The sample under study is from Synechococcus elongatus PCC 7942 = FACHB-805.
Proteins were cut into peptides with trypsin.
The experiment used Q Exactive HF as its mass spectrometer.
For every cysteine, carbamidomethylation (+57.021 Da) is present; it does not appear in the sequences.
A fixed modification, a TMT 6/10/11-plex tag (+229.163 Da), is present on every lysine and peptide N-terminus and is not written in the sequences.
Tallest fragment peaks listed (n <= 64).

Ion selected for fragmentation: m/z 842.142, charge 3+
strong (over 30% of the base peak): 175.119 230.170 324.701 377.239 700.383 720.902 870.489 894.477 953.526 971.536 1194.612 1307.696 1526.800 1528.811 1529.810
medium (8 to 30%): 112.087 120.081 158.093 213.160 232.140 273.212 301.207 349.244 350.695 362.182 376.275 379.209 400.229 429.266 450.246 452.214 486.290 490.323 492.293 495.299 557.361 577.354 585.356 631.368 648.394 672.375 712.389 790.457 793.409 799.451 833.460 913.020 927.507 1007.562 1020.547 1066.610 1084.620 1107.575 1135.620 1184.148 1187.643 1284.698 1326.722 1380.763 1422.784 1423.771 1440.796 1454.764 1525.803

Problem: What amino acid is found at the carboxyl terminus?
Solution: Arginine, symbol R.

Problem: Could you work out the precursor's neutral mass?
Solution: Evaluating 3 × (m/z − 1.00728) gives 2523.404 Da.

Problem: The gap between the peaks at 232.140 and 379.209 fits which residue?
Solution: They sit 147.069 apart, and that matches phenylalanine (F) (residue mass 147.068).

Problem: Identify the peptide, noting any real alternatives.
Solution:
1. AQGVDVATIPPQEIIDRLFGR - confident, 99%

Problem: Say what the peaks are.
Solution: immonium R-17 = 112.087, immonium F = 120.081, y1-17 = 158.093, y1 = 175.119, tag ion = 230.170, y2 = 232.140, a1 = 273.212, b1 = 301.207, y5(2+) = 324.701, y3-17 = 362.182, y3 = 379.209, b2 = 429.266, internal PPQE = 452.214, b3 = 486.290, y4 = 492.293, y8(2+) = 495.299, a4 = 557.361, b4 = 585.356, y5-17 = 631.368, y5 = 648.394, y11(2+) = 672.375, b5 = 700.383, y12-17(2+) = 712.389, y12(2+) = 720.902, b6 = 799.451, b7 = 870.489, y16(2+) = 913.020, b8-18 = 953.526, b8 = 971.536, b9-18 = 1066.610, b9 = 1084.620, y11-17 = 1326.722, y12-18 = 1422.784, y12-17 = 1423.771, y12 = 1440.796
Looks chimeric with: FLSSTELQVAFGR (2+), giving y4 = 450.246, b2 = 490.323, b3 = 577.354, y7 = 790.457, b6 = 894.477, b7 = 1007.562, y9 = 1020.547, y10 = 1107.575, b8 = 1135.620, y11 = 1194.612, y12 = 1307.696